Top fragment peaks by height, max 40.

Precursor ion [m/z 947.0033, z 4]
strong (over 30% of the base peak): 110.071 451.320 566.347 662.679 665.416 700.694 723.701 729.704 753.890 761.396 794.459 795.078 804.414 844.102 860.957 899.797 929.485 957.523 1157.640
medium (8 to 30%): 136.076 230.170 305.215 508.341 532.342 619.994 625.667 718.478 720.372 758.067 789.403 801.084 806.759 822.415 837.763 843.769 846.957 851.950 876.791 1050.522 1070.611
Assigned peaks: 451.320 -> y1 +K(tmtpro) | 566.347 -> y2 +D | 665.416 -> y3 +V | 794.459 -> y4 +E | 957.523 -> y5 +Y | 1070.611 -> y6 +I | 1157.640 -> y7 +S | 822.415 -> b5 | 753.890 -> b11++ | 804.414 -> b12++ +T | 860.957 -> b13++ +L | 929.485 -> b14++ +H | 619.994 -> b14+++ | 662.679 -> b15+++ +Q | 700.694 -> b16+++ +N | 729.704 -> b17+++ +S | 801.084 -> b19+++ +IT | 843.769 -> b20+++ +Q | 876.791 -> b21+++ +V | 851.950 -> b13-H2O++ | 110.071 -> imm H | 136.076 -> imm Y | 305.215 -> cleaved tag | 844.102 -> b20+++ isotope
Ranking:
1. (tmtpro)-ATTEDRNTALETLHQNSITQVSIYEVDK(tmtpro), 0.99
Error: +1.7 ppm | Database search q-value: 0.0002 | Protein's organism: Homo sapiens | Stretches of unproven order: A1-D5, R6-E11, I18-T19

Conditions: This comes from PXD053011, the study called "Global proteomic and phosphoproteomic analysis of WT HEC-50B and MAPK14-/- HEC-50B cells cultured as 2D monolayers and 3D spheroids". The sample under study is from Homo sapiens. Sample conditions: strain: HEC-50B; material: cells; time: 12 days culture; extract: phosphopeptides (Fe-NTA enrichment); mixed conditions: wild type and MAPK14 knockout, 2D monolayer and 3D spheroid; fraction: 3. Proteins were proteolysed with trypsin. Instrument = Orbitrap Exploris 480; fragmentation = HCD.